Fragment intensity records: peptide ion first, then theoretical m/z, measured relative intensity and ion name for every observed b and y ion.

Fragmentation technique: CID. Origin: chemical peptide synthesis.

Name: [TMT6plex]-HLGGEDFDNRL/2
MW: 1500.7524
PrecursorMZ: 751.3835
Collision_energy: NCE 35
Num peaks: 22
367.229 230 b1
402.246 849 y3
419.716 20 b6²⁺
480.313 170 b2
493.251 10 b7²⁺
517.273 20 y4
537.335 60 b3
550.764 90 b8²⁺
594.356 40 b4
607.786 20 b9²⁺
664.341 619 y5
685.836 320 b10²⁺
723.399 160 b5
779.368 90 y6
838.426 679 b6
908.411 20 y7
965.432 40 y8
985.494 40 b7
1022.454 260 y9
1100.521 999 b8
1135.538 220 y10
1214.564 20 b9

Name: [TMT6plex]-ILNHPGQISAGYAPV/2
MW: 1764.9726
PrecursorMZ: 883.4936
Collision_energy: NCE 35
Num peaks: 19
495.290 50 b7²⁺
551.832 90 b8²⁺
570.381 30 b3
595.348 50 b9²⁺
630.867 70 b10²⁺
659.377 260 b11²⁺
707.440 210 b4
740.909 749 b12²⁺
776.428 999 b13²⁺
777.414 569 y8
824.954 60 b14²⁺
861.514 40 b6
989.573 30 b7
1059.547 60 y11
1102.657 70 b8
1189.689 20 b9
1260.726 20 b10
1480.811 30 b12
1551.848 70 b13

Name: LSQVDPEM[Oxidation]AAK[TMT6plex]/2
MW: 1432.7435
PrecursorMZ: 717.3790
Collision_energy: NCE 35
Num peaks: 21
329.182 100 b3
376.276 230 y1
428.250 140 b4
446.244 160 y6²⁺
447.313 180 y2
503.757 40 y7²⁺
518.350 140 y3
543.277 450 b5
553.292 30 y8²⁺
617.321 210 y9²⁺
640.330 10 b6
660.837 40 y10²⁺
665.385 90 y4
769.373 40 b7
794.428 20 y5
891.481 999 y6
916.408 50 b8
987.445 70 b9
1006.508 519 y7
1058.482 110 b10
1105.576 130 y8

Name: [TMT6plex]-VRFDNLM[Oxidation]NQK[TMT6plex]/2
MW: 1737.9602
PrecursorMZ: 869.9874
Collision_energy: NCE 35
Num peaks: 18
329.239 10 b1
376.276 130 y1
485.340 50 b2
504.334 70 y2
618.377 60 y3
632.408 20 b3
682.353 50 b9²⁺
705.872 30 y9²⁺
747.435 999 b4
765.413 50 y4
878.497 30 y5
974.562 50 b6
992.540 529 y6
1107.567 20 y7
1121.598 40 b7
1235.640 20 b8
1254.635 20 y8
1363.699 80 b9

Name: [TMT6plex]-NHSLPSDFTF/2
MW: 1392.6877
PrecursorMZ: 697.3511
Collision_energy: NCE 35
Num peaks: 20
267.134 30 y2
344.213 30 b1
414.202 10 y3
433.240 30 b6²⁺
481.272 70 b2
490.754 380 b7²⁺
529.229 80 y4
564.288 410 b8²⁺
568.304 90 b3
614.812 609 b9²⁺
616.261 20 y5
681.388 999 b4
713.314 559 y6
778.441 20 b5
826.398 40 y7
865.473 30 b6
913.430 20 y8
980.500 140 b7
1050.489 20 y9
1127.568 60 b8

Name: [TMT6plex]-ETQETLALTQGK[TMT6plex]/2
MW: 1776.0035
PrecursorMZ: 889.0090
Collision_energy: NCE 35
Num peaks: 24
359.213 285 b1
376.276 154 y1
433.297 483 y2
460.260 143 b2
530.832 33 y8²⁺
561.356 340 y3
588.319 307 b3
659.382 439 y10²⁺
662.403 922 y4
717.362 527 b4
775.488 724 y5
818.409 538 b5
846.525 999 y6
931.493 648 b6
959.609 362 y7
1002.531 977 b7
1060.656 604 y8
1115.615 746 b8
1189.699 340 y9
1216.662 220 b9
1317.758 154 y10
1344.721 110 b10
1401.742 77 b11
1418.805 351 y11

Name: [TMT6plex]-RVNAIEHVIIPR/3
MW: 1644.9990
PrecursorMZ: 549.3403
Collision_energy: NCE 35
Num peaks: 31
175.119 70 y1
193.639 10 b1²⁺
249.674 40 y4²⁺
272.172 70 y2
300.195 40 b3²⁺
335.714 60 b4²⁺
367.737 160 y6²⁺
385.256 120 y3
386.271 30 b1
392.256 120 b5²⁺
432.259 30 y7²⁺
456.777 609 b6²⁺
485.340 250 b2
488.801 40 y8²⁺
498.340 689 y4
524.319 60 y9²⁺
525.306 999 b7²⁺
574.841 549 b8²⁺
581.341 30 y10²⁺
597.408 430 y5
599.383 50 b3
630.875 50 y11²⁺
631.383 330 b9²⁺
670.420 110 b4
687.925 130 b10²⁺
734.467 230 y6
736.451 160 b11²⁺
783.504 70 b5
863.510 60 y7
912.546 150 b6
976.594 10 y8

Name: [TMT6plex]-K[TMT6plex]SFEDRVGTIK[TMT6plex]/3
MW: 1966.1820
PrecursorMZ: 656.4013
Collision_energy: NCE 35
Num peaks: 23
376.276 140 y1
411.268 10 b3²⁺
451.803 999 y6²⁺
475.789 40 b4²⁺
489.360 60 y2
509.316 989 y7²⁺
533.303 150 b5²⁺
573.838 10 y8²⁺
587.428 70 b1
590.407 200 y3
611.353 130 b6²⁺
660.887 10 b7²⁺
674.460 20 b2
689.398 20 b8²⁺
690.888 70 y10²⁺
739.922 50 b9²⁺
746.497 210 y5
796.464 40 b10²⁺
821.529 30 b3
902.598 50 y6
950.571 340 b4
1017.625 10 y7
1065.598 310 b5

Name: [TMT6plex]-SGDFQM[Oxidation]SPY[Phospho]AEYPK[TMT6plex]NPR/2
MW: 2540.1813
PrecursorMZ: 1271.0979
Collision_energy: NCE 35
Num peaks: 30
374.224 30 b2
386.215 30 y3
489.251 500 b3
636.319 190 b4
743.473 20 y4
764.378 260 b5
772.379 20 y10²⁺
815.895 20 y11²⁺
840.525 999 y5
889.413 10 y12²⁺
911.413 160 b6
998.445 260 b7
1003.589 749 y6
1026.976 230 y14²⁺
1078.494 60 b14²⁺
1084.490 50 y15²⁺
1095.498 100 b8
1113.000 70 y16²⁺
1132.631 170 y7
1135.516 90 b15²⁺
1184.042 90 b16²⁺
1203.668 240 y8
1338.527 40 b9
1409.565 70 b10
1446.698 50 y9
1538.607 300 b11
1543.751 320 y10
1630.783 160 y11
1701.671 320 b12
1777.818 60 y12

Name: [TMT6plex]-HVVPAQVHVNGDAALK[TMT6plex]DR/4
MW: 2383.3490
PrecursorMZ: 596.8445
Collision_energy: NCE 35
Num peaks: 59
175.119 70 y1
283.187 20 b3²⁺
290.146 20 y2
301.526 10 y6³⁺
324.206 20 y3²⁺
331.713 30 b4²⁺
358.875 20 y8³⁺
366.552 20 b8³⁺
367.229 120 b1
380.748 20 y4²⁺
396.889 20 y9³⁺
399.575 10 b9³⁺
416.266 40 y5²⁺
431.261 190 b6²⁺
451.785 919 y6²⁺
456.596 20 b11³⁺
466.298 250 b2
475.598 460 y11³⁺
480.795 160 b7²⁺
494.939 30 b12³⁺
508.621 130 y12³⁺
509.298 90 y7²⁺
518.618 40 b13³⁺
537.809 150 y8²⁺
542.297 40 b14³⁺
549.325 260 b8²⁺
551.307 60 y13³⁺
565.366 979 b3
574.986 440 y14³⁺
579.991 270 b15³⁺
598.859 20 b9²⁺
607.337 260 y15³⁺
640.360 200 y16³⁺
644.365 859 y10²⁺
647.404 50 y3
655.880 40 b10²⁺
662.419 30 b4
673.383 50 y17³⁺
684.391 40 b11²⁺
699.077 80 b16³⁺
712.894 999 y11²⁺
733.456 170 b5
737.420 699 b17³⁺
741.904 629 b12²⁺
760.488 40 y4
762.428 410 y12²⁺
777.423 50 b13²⁺
812.941 60 b14²⁺
826.458 60 y13²⁺
831.525 40 y5
861.514 190 b6
869.484 10 b15²⁺
902.562 50 y6
910.502 160 y15²⁺
960.037 60 y16²⁺
960.583 310 b7
1009.571 40 y17²⁺
1017.589 30 y7
1188.653 20 y9

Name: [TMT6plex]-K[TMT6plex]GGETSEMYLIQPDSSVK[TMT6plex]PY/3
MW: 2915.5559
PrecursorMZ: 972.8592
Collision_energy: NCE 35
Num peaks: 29
455.266 20 y6²⁺
561.306 20 y8²⁺
574.322 50 b7²⁺
625.335 10 y9²⁺
636.392 30 y3
639.842 90 b8²⁺
721.374 310 b9²⁺
735.460 20 y4
777.916 619 b10²⁺
822.492 20 y5
834.458 539 b11²⁺
885.471 10 y13²⁺
898.487 999 b12²⁺
909.524 50 y6
1004.527 30 b14²⁺
1024.551 30 y7
1048.043 20 b15²⁺
1091.559 20 b16²⁺
1121.604 519 y8
1141.093 30 b17²⁺
1249.663 110 y9
1278.676 20 b8
1319.722 60 b18²⁺
1362.747 50 y10
1441.740 20 b9
1475.831 10 y11
1554.824 20 b10
1667.908 30 b11
1795.966 20 b12

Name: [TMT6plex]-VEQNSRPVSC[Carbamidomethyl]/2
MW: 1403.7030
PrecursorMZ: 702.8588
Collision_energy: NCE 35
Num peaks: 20
266.081 329 y2
329.239 435 b1
410.193 24 y7²⁺
458.281 999 b2
462.202 411 y4
472.262 811 b6²⁺
474.222 71 y8²⁺
520.788 141 b7²⁺
538.743 24 y9²⁺
570.322 364 b8²⁺
586.340 306 b3
613.838 681 b9²⁺
618.303 141 y5
787.415 176 b5
819.378 400 y7
943.516 306 b6
947.436 588 y8
1076.479 917 y9
1139.637 94 b8
1226.669 24 b9

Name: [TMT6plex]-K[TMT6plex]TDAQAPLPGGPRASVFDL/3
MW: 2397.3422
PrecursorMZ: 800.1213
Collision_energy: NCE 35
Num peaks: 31
344.742 22 b2²⁺
402.255 999 b3²⁺
437.774 133 b4²⁺
493.266 89 y4
501.803 999 b5²⁺
537.321 777 b6²⁺
558.296 222 y11²⁺
585.848 400 b7²⁺
587.428 44 b1
642.390 533 b8²⁺
663.364 22 y13²⁺
698.883 22 y14²⁺
719.427 67 b10²⁺
747.938 67 b11²⁺
762.912 244 y15²⁺
803.503 67 b3
874.540 67 b4
904.489 44 y8
953.549 44 b15²⁺
961.510 44 y9
1002.598 289 b5
1018.532 67 y10
1073.635 333 b6
1076.618 133 b17²⁺
1115.584 932 y11
1134.131 67 b18²⁺
1228.668 44 y12
1283.772 111 b8
1325.721 378 y13
1396.758 67 y14
1595.854 111 y16

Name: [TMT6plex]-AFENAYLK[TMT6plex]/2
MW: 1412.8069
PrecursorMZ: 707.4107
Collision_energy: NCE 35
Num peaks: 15
301.207 370 b1
376.276 999 y1
448.276 200 b2
489.360 410 y2
557.311 70 y7²⁺
577.318 529 b3
652.423 539 y3
691.361 360 b4
723.460 290 y4
762.398 410 b5
837.503 639 y5
925.462 490 b6
966.546 310 y6
1038.546 759 b7
1113.614 529 y7